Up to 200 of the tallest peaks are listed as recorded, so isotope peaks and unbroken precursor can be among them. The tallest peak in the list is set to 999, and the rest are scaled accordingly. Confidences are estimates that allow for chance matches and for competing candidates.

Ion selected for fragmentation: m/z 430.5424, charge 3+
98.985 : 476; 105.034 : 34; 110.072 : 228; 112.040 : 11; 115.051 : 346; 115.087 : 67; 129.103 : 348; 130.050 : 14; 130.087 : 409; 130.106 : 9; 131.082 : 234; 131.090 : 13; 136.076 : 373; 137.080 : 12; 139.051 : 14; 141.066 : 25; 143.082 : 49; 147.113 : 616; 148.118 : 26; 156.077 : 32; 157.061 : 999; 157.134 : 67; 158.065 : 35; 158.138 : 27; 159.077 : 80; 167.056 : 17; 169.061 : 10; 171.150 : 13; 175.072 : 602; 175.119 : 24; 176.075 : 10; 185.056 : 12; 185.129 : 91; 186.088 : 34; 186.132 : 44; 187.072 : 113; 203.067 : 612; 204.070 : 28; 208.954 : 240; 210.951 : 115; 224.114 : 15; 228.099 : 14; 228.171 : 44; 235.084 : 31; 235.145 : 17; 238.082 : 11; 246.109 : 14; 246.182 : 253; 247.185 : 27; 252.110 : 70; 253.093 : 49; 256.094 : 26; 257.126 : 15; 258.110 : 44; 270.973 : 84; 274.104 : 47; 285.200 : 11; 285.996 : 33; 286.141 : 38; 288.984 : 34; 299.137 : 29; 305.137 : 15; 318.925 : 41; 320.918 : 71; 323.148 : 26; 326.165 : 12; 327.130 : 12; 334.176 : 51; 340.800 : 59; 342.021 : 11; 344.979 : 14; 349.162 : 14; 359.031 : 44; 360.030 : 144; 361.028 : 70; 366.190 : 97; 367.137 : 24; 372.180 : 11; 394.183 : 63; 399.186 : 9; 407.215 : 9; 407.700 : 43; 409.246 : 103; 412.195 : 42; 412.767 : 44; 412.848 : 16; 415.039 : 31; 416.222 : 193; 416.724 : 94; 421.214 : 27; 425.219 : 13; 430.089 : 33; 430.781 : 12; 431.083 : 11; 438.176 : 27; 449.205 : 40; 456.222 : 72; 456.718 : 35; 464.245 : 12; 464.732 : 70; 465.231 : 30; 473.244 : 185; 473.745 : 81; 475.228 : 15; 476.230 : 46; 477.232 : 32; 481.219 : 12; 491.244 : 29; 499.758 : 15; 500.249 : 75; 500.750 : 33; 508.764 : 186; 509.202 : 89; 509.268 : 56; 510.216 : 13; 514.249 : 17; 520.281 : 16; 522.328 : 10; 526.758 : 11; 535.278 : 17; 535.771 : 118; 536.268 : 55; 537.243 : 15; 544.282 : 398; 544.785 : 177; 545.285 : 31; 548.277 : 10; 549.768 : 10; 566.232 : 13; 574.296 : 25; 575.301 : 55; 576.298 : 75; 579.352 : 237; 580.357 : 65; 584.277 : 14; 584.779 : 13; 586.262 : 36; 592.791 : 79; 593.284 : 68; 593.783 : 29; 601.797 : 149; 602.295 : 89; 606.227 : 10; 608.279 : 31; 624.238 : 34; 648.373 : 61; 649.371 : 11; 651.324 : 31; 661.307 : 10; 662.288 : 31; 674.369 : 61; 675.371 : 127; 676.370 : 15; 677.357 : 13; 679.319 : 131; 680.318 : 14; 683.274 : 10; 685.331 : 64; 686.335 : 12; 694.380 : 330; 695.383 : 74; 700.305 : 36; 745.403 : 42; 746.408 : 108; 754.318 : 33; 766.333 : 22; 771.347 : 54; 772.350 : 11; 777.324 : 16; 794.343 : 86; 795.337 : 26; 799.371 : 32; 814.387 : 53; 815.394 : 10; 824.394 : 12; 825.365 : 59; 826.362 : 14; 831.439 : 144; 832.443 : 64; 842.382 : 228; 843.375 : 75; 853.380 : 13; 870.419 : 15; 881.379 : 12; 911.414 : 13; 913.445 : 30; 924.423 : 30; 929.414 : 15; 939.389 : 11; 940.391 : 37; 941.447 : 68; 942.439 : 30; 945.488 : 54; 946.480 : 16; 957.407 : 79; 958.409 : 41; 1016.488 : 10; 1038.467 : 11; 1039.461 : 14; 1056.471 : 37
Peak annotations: 147.113 (y1), 246.182 (y2), 409.246 (y3), 522.328 (y4), 579.352 (y5), 694.380 (y6), 831.439 (y7), 416.222 (y7(2+)), 945.488 (y8), 473.244 (y8(2+)), 508.764 (y9(2+)), 544.282 (y10(2+)), 601.797 (y11(2+)), 203.067 (b2), 274.104 (b3), 881.379 (b9), 129.103 (y1-H2O), 130.087 (y1-NH3), 228.171 (y2-H2O), 677.357 (y6-NH3), 464.732 (y8-NH3(2+)), 500.249 (y9-NH3(2+)), 535.771 (y10-NH3(2+)), 592.791 (y11-H2O(2+)), 593.284 (y11-NH3(2+)), 185.056 (b2-H2O), 256.094 (b3-H2O), 327.130 (b4-H2O), 175.072 (a2), 246.109 (a3), 853.380 (a9), 115.087 (AA-CO internal), 143.082 (AA internal), 159.077 (DA-CO internal), 186.088 (AN internal), 187.072 (DA internal), 224.114 (NH-CO internal), 252.110 (NH internal), 253.093 (HN[+0.9840] internal), 257.126 (AAN internal), 258.110 (DAA internal), 286.141 (N[+0.9840]GL internal), 323.148 (ANH internal), 334.176 (GLY internal), 367.137 (NHN[+0.9840] internal), 394.183 (AANH internal), 438.176 (ANHN[+0.9840] internal), 449.205 (N[+0.9840]GLY internal), 110.072 (immonium H), 136.076 (immonium Y), 130.106 (y1-H2O+i), 131.090 (y1-NH3+i), 137.080 (immonium Y+i), 148.118 (y1+i), 176.075 (a2+i), 204.070 (b2+i), 247.185 (y2+i), 416.724 (y7(2+)+i), 465.231 (y8-NH3(2+)+i), 473.745 (y8(2+)+i), 500.750 (y9-NH3(2+)+i), 509.268 (y9(2+)+i), 536.268 (y10-NH3(2+)+i), 544.785 (y10(2+)+i), 545.285 (y10(2+)+2i), 580.357 (y5+i), 593.783 (y11-NH3(2+)+i), 602.295 (y11(2+)+i), 695.383 (y6+i), 832.443 (y7+i)
Assignment: SDAANHN[+0.9840]GLYVK - 0.99
Elemental formula: C55H84N16O20; Theoretical neutral mass: 1288.6048 Da; Precursor mass error: +0.5 ppm; Intensity explained: 54%; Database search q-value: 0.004; Neutral mass: 1288.605 Da; Residues the ladder does not order: none

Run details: The study's record names Leishmania tarentolae and Trypanosoma cruzi strain CL Brener. Digestion protease: trypsin. What were the spectra measured on? Q Exactive.